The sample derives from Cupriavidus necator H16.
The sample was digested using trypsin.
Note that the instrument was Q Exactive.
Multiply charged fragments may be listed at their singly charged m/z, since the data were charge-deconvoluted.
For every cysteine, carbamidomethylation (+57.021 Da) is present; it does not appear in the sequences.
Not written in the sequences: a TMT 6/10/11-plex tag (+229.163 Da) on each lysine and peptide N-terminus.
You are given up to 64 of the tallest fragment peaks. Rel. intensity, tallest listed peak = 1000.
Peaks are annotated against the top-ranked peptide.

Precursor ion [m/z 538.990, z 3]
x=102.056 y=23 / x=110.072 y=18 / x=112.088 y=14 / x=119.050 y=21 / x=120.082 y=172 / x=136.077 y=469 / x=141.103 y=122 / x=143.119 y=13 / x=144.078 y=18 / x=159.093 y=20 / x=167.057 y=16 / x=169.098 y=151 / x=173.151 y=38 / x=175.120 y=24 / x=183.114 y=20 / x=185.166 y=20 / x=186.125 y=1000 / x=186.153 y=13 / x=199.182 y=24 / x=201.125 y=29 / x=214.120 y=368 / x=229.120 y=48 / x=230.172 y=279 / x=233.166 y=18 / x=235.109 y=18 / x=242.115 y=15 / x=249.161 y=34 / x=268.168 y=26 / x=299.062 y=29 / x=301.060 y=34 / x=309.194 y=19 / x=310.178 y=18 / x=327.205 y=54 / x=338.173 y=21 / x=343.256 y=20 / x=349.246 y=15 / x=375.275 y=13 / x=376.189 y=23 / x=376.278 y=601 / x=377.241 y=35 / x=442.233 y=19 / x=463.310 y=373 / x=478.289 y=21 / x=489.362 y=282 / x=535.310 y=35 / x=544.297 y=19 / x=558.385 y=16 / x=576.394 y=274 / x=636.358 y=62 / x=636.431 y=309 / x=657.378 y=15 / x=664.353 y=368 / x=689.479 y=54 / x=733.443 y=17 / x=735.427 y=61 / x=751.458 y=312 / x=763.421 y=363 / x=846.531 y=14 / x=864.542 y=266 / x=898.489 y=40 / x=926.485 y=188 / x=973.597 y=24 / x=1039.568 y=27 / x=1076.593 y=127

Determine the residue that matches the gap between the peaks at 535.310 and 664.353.
It works out to 129.043, which fits glutamate (E) (residue mass 129.043).

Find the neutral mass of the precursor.
1613.948 Da [(m/z − 1.00728) × 3].

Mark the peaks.
| m/z | ion |
|---|---|
| 376.278 | y1 |
| 136.077 | Imm-Y |
| 463.310 | y2 |
| 664.353 | b4 |
| 763.421 | b5 |
| 230.172 | cleaved tag |
| 576.394 | y3 |
| 926.485 | b6 |
| 120.082 | Imm-F |
| 636.358 | a4 |
| 735.427 | a5 |
| 689.479 | y4 |
| 229.120 | internal-EV |
| 898.489 | a6 |
| 377.241 | b1 |
| 535.310 | b3 |
| 201.125 | internal-LS |
| 1039.568 | b7 |
| 102.056 | Imm-E |
| 478.289 | b2 |
| 183.114 | internal-LS-H2O |
| 558.385 | y3-H2O |
| 349.246 | a1 |

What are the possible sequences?
FTGEVYILSK (prob. 0.99)

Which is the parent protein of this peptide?
Elongation factor Tu (tuf1, Q0K5Z9), residues 307 to 316.

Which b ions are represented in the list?
b1, b2, b3, b4, b5, b6 and b7.

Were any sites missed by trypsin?
Zero missed sites.

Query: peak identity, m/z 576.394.
The ion y3 accounts for m/z 576.394: the last 3 residues (LSK), charge 1+.